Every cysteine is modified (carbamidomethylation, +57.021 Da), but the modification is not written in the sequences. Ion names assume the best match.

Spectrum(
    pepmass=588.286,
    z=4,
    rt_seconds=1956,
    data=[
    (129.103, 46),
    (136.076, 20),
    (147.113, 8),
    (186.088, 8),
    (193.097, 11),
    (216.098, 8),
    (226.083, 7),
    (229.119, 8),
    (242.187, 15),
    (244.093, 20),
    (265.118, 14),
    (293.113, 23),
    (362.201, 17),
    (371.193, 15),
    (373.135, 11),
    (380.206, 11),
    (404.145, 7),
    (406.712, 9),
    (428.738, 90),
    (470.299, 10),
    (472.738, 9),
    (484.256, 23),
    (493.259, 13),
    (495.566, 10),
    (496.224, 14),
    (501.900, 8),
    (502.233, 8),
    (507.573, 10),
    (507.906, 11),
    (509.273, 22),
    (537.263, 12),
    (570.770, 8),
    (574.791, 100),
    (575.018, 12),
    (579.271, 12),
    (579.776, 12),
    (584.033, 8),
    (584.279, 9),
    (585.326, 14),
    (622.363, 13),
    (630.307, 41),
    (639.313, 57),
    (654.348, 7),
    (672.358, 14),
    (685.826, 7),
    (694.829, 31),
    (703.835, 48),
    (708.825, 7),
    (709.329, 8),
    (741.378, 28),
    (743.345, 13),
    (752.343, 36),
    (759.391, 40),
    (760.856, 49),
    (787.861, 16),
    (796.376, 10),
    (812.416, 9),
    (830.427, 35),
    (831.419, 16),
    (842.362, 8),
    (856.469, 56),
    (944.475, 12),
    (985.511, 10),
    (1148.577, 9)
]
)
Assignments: 147.113 = y1 +K; 362.201 = y3 +TN; 509.273 = y4 +F; 622.363 = y5 +L; 856.469 = y7 +PH; 428.738 = y7 2+; 985.511 = y8 +E; 493.259 = y8 2+; 1148.577 = y9 +Y; 574.791 = y9 2+; 639.313 = y10 2+ +E; 703.835 = y11 2+ +E; 760.856 = y12 2+ +N; 507.573 = y12 3+; 242.187 = b2 +IK; 470.299 = b4 +VE; 585.326 = b5 +D; 672.358 = b6 +S; 759.391 = b7 +S; 830.427 = b8 +A; 944.475 = b9 +N; 472.738 = b9 2+; 537.263 = b10 2+ +E; 129.103 = y1-H2O; 484.256 = y8-H2O 2+; 630.307 = y10-H2O 2+; 694.829 = y11-H2O 2+; 752.343 = y12-NH3 2+; 654.348 = b6-H2O; 741.378 = b7-H2O; 371.193 = b7-H2O 2+; 812.416 = b8-H2O; 406.712 = b8-H2O 2+; 584.033 = parent-NH3 4+; 186.088 = internal AN; 216.098 = internal TN; 226.083 = internal NE-H2O; 229.119 = internal VE; 244.093 = internal NE; 265.118 = internal EY-CO; 293.113 = internal EY; 373.135 = internal NEE; 136.076 = Imm-Y; 507.906 = y12 3+ 13C; 584.279 = parent-NH3 4+ 13C
Candidate sequences: {"IKVEDSSANEEYEPHLFTNK": "confident, 99%"}
Mods: none
Chemical formula: C103H156N26O37
Intensity explained: 84%
Bonds covered: 15 of 19
Neutral mass: 2349.115 Da

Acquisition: Sample conditions: run type: standard. The fragments were produced by HCD. Sample: chemically synthesised peptides.